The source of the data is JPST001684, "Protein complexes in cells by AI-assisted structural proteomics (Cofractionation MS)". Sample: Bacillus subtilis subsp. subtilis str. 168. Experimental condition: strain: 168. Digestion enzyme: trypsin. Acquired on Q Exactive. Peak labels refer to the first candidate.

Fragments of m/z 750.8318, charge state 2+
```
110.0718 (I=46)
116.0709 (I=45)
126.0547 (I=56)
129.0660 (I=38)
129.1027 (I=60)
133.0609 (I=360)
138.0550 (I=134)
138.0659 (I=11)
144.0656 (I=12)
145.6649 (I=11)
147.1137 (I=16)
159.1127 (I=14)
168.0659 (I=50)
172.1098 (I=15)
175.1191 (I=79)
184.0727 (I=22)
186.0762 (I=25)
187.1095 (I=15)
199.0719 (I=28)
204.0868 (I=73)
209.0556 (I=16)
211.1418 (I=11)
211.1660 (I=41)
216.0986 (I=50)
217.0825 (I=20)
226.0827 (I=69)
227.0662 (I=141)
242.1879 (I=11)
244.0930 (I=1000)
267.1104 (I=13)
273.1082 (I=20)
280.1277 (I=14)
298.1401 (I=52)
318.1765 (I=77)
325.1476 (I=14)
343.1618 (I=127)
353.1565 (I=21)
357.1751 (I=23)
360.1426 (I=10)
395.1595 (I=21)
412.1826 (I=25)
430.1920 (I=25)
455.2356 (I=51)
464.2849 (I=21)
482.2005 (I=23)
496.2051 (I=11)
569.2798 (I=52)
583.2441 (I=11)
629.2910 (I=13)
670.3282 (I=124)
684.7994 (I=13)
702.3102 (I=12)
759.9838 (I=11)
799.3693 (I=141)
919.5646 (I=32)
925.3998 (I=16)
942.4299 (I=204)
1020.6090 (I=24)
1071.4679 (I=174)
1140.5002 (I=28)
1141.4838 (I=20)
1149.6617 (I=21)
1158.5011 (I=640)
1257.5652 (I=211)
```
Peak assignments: {"175.12": "y1 +R", "318.18": "y2 +E[Methyl]", "455.24": "y3 +H", "569.28": "y4 +N", "670.33": "y5 +T", "799.37": "y6 +E", "942.43": "y7 +E[Methyl]", "1071.47": "y8 +E", "1158.50": "y9 +S", "1257.57": "y10 +V", "629.29": "y10++", "244.09": "b2 +DQ", "343.16": "b3 +V", "430.19": "b4 +S", "925.40": "y7-NH3", "1140.50": "y9-H2O", "1141.48": "y9-NH3", "684.80": "y11-NH3++", "226.08": "b2-H2O", "227.07": "b2-NH3", "325.15": "b3-H2O", "412.18": "b4-H2O", "583.24": "b10-H2O++", "216.10": "a2", "159.11": "int VS-CO", "187.11": "int VS", "199.07": "int SE-H2O", "217.08": "int SE", "273.11": "int EE[Methyl]", "353.16": "int TNH", "360.14": "int SEE[Methyl]", "482.20": "int ETNH", "110.07": "imm H"}
Best match: DQVSEE[Methyl]ETNHE[Methyl]R [good]
Matched intensity: 74% | Backbone bonds with an ion: 10 of 11 | Protein's organism: Bacillus subtilis | Neutral mass: 1499.649 Da